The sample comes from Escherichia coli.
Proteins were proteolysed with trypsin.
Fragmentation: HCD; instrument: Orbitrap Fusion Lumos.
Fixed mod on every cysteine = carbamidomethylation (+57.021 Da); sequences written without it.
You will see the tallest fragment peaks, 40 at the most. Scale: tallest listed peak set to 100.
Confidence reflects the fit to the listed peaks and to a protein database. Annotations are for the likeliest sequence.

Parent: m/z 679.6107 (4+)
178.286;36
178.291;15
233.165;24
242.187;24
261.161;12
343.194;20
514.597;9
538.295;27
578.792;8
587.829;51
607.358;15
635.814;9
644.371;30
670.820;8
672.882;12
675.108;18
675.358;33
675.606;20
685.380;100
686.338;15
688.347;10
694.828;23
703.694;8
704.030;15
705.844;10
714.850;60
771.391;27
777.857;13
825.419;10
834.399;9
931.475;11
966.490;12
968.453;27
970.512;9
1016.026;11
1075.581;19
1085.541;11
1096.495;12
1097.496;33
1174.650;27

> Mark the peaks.
242.187 = b2; 343.194 = y5++; 514.597 = y14+++; 538.295 = b9++; 578.792 = y10++; 587.829 = b10++; 607.358 = b5; 635.814 = y11++; 644.371 = b11++; 672.882 = b12++; 675.108 = prec-H2O++++; 675.358 = prec-NH3++++; 675.606 = prec-NH3++++ 13C; 685.380 = y5; 686.338 = y12++; 703.694 = y19+++; 704.030 = y19+++ 13C; 705.844 = y13-H2O++; 714.850 = y13++; 771.391 = y14++; 825.419 = y22+++; 966.490 = b18++; 970.512 = y8; 1016.026 = b19++; 1075.581 = b9; 1085.541 = y9; 1174.650 = b10

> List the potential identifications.
LKDLHPELEVIGTNADDAVPHYLR
Confidence: 99%